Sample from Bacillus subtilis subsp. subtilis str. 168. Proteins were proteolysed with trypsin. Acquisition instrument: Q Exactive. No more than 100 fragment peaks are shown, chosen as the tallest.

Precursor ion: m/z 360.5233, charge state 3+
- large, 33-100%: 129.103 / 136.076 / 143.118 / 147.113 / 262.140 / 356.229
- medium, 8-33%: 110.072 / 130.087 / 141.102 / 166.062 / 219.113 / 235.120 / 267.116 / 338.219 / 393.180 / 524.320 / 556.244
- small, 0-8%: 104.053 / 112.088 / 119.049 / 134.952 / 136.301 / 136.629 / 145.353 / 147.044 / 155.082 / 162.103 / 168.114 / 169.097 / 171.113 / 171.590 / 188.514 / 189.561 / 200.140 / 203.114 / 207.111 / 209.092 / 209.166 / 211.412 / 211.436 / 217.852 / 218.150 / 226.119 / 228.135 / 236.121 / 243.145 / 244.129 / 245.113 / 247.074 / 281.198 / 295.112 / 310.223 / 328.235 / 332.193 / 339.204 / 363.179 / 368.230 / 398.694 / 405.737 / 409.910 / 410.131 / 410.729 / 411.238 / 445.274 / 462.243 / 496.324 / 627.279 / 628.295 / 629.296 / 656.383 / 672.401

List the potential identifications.
KGIGPAYMDK, probability 99%

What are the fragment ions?
356.229 is b(4) | 136.076 is immonium Y | 143.118 is int GI-CO | 262.140 is y(2) | 129.103 is y(1)-H2O | 147.113 is y(1) | 393.180 is y(3) | 130.087 is y(1)-NH3 | 556.244 is y(4) | 267.116 is int YM-CO | 524.320 is b(6) | 141.102 is b(3)-H2O(2+) | 338.219 is b(4)-H2O | 328.235 is a(4) | 627.279 is y(5) | 339.204 is b(4)-NH3 | 104.053 is immonium M | 226.119 is int GPA | 244.129 is y(2)-H2O | 496.324 is a(6) | 171.113 is int GI | 228.135 is int GIG | 245.113 is y(2)-NH3 | 247.074 is int MD | 169.097 is b(2)-NH3 | 281.198 is b(3)-H2O | 168.114 is b(2)-H2O | 295.112 is int YM | 155.082 is int GP

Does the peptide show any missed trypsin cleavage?
Yes, 1; the enzyme did not cut after K1.

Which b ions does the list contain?
b4 and b6.

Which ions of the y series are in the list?
y1, y2, y3, y4 and y5.